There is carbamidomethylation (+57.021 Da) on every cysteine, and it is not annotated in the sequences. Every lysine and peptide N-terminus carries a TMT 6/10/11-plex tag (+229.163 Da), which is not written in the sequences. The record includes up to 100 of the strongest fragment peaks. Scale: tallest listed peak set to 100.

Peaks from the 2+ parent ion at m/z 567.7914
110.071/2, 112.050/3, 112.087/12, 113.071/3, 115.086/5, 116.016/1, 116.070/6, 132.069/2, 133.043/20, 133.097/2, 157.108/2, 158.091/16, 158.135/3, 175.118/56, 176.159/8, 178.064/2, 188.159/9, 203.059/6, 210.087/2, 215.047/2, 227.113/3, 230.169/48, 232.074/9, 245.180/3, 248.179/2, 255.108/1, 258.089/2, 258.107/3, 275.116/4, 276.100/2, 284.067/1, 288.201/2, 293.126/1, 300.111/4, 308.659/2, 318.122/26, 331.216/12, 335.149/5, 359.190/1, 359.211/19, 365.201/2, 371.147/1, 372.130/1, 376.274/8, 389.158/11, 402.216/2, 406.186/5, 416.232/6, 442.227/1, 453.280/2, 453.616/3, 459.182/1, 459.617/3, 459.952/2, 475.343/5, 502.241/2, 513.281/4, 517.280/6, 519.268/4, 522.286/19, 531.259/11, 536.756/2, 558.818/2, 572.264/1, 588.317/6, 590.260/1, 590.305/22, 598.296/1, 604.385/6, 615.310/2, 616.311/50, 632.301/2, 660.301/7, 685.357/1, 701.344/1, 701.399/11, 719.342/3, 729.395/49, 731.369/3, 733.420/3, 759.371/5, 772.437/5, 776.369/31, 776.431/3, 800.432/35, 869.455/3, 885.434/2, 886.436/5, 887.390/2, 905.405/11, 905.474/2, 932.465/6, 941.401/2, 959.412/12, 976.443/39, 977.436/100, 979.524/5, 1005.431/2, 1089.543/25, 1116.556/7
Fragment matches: 175.118 -> y1 +R; 335.149 -> y2 +C; 406.186 -> y3 +A; 519.268 -> y4 +L; 590.305 -> y5 +A; 719.342 -> y6 +E; 776.369 -> y7 +G; 359.211 -> b1 +E; 416.232 -> b2 +G; 616.311 -> b4 +EA; 729.395 -> b5 +L; 800.432 -> b6 +A; 157.108 -> y1-H2O; 158.091 -> y1-NH3; 318.122 -> y2-NH3; 389.158 -> y3-NH3; 502.241 -> y4-NH3; 701.344 -> y6-H2O; 598.296 -> b4-H2O; 331.216 -> a1; 517.280 -> a3; 588.317 -> a4; 701.399 -> a5; 772.437 -> a6; 232.074 -> int AC; 258.107 -> int GEA; 112.087 -> Imm-R-NH3; 133.043 -> Imm-C(cam); 230.169 -> tag ion
Call: EGEALACR
Certainty: 99%
Competing matches: none
Calculated monoisotopic mass: 1133.5702 Da
Intensity explained: 54%
Backbone bonds with an ion: 7 of 7
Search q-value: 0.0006
Protein's organism: Nematostella vectensis

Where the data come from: The sample comes from Nematostella vectensis. The sample was digested using trypsin. Mass spectrometer: Q Exactive.